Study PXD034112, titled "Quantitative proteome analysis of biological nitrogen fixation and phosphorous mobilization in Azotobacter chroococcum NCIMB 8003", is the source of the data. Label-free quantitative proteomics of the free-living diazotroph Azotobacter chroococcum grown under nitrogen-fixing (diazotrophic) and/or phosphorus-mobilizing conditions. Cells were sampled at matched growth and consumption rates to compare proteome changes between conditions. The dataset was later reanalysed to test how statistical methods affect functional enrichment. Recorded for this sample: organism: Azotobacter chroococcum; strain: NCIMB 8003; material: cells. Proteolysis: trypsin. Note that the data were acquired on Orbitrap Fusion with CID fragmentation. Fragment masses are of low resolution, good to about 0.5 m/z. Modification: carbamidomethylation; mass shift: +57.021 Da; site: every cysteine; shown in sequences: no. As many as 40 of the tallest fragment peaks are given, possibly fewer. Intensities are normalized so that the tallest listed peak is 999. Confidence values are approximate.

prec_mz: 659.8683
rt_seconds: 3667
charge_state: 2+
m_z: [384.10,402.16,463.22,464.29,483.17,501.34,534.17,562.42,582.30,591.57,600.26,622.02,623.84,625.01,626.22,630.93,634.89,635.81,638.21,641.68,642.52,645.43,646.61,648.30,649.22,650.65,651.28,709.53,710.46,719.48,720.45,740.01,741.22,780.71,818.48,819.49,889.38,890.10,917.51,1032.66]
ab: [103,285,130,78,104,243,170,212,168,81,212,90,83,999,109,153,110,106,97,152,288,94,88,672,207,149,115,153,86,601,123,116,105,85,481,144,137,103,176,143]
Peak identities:
648.30  y6
719.48  y7 +A
818.48  y8 +V
1032.66  y10 +DV
600.26  b7
384.10  b5-H2O
582.30  b7-H2O
402.16  b5 or y4
483.17  b6-H2O or y5-H2O
501.34  y5 or b6
917.51  b10 or y9
649.22  y6 M+1
720.45  y7 M+1
819.49  y8 M+1
Best hit: SAGADVVAFVGVAR (very strong, 99%)
Calculated monoisotopic mass: 1317.7041 Da
Error: +13.6 ppm
Explained intensity: 47%
Backbone bonds with an ion: 4 of 13
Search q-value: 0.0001
Neutral mass: 1317.722 Da